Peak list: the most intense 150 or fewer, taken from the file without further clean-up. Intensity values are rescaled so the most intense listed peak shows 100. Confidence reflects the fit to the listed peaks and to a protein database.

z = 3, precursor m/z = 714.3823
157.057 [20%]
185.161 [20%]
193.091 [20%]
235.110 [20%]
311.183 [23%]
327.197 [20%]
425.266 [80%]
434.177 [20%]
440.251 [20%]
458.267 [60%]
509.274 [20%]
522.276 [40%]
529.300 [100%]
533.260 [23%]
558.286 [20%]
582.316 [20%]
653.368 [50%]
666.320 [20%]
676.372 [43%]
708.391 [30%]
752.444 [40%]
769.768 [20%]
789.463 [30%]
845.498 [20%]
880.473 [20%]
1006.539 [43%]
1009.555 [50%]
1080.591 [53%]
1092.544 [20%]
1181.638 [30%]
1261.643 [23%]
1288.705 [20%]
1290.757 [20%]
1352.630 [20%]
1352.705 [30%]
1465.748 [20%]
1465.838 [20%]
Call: (me2)-TGISAAFLGNTAEQVIDHLR, 90%
Modified residues: dimethylation on the N-terminus; Formula: C94H153N27O30; Error: -1.2 ppm; Explained intensity: 66%; Backbone bonds with an ion: 12 of 19; Protein's organism: Escherichia coli; Observed mass: 2140.125 Da; Order not fixed by the main ion series: G2-A5, G9-N10, I16-D17, H18-R20
Peaks accounted for:
327.197 → y5(2+)
425.266 → y3
440.251 → b5-H2O
458.267 → b5
522.276 → y4-H2O
529.300 → b6
582.316 → y10-H2O(2+)
653.368 → y5
676.372 → b7
708.391 → precursor-H2O(3+)
752.444 → y6
789.463 → b8
1006.539 → y19(2+)
1009.555 → y8
1080.591 → y9
1181.638 → y10
1261.643 → b13
1352.705 → y12

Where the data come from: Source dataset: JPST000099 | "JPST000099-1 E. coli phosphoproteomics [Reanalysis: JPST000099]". The biological source of the sample is Escherichia coli. Recorded for this sample: extract: phosphopeptide enrichment. Proteins were proteolysed with trypsin. What were the spectra measured on? TripleTOF 5600.